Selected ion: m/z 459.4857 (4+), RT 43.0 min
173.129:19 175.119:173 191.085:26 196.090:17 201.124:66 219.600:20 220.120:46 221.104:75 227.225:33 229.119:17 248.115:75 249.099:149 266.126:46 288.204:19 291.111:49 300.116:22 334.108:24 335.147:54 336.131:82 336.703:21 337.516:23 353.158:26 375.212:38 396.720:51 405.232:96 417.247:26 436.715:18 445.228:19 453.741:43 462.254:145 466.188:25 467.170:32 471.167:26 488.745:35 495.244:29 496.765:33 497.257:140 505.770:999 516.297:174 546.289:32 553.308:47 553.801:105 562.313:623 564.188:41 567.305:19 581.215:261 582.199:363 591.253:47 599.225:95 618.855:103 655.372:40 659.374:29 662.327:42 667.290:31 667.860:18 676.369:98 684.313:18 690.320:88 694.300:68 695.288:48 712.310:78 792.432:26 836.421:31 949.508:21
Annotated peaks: 175.119 -> y1 +R, 516.297 -> y4 +PLM, 336.703 -> y5²⁺ +R, 405.232 -> y6²⁺ +H, 462.254 -> y7²⁺ +N, 505.770 -> y8²⁺ +S, 337.516 -> y8³⁺, 562.313 -> y9²⁺ +L, 375.212 -> y9³⁺, 618.855 -> y10²⁺ +I, 676.369 -> y11²⁺ +D, 266.126 -> b2 +QH, 353.158 -> b3 +S, 599.225 -> b5 +MD, 300.116 -> b5²⁺, 712.310 -> b6 +I, 655.372 -> y5-NH3, 792.432 -> y6-NH3, 396.720 -> y6-NH3²⁺, 453.741 -> y7-NH3²⁺, 496.765 -> y8-H2O²⁺, 497.257 -> y8-NH3²⁺, 553.308 -> y9-H2O²⁺, 553.801 -> y9-NH3²⁺, 667.860 -> y11-NH3²⁺, 248.115 -> b2-H2O, 249.099 -> b2-NH3, 335.147 -> b3-H2O, 336.131 -> b3-NH3, 466.188 -> b4-H2O, 467.170 -> b4-NH3, 581.215 -> b5-H2O, 582.199 -> b5-NH3, 291.111 -> b5-H2O²⁺, 694.300 -> b6-H2O, 695.288 -> b6-NH3, 684.313 -> a6, 173.129 -> int(LS-CO), 201.124 -> int(LS), 229.119 -> int(DI), 334.108 -> int(SMD), 471.167 -> int(HSMD), 495.244 -> int(SNHR)
ID: QHSMDILSNHRPLMR (99%)
Modified residues: none
Formula: C76H127N27O22S2
Precursor error: +2.5 ppm
Backbone bonds with an ion: 11 of 14
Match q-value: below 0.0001
Precursor neutral mass: 1833.914 Da
Residues the ladder does not order: Q1-H2, P12-M14

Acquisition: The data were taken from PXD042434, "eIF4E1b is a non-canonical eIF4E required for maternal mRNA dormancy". Origin (species): Danio rerio. Digestion was done with trypsin. Fragmentation was carried out by HCD.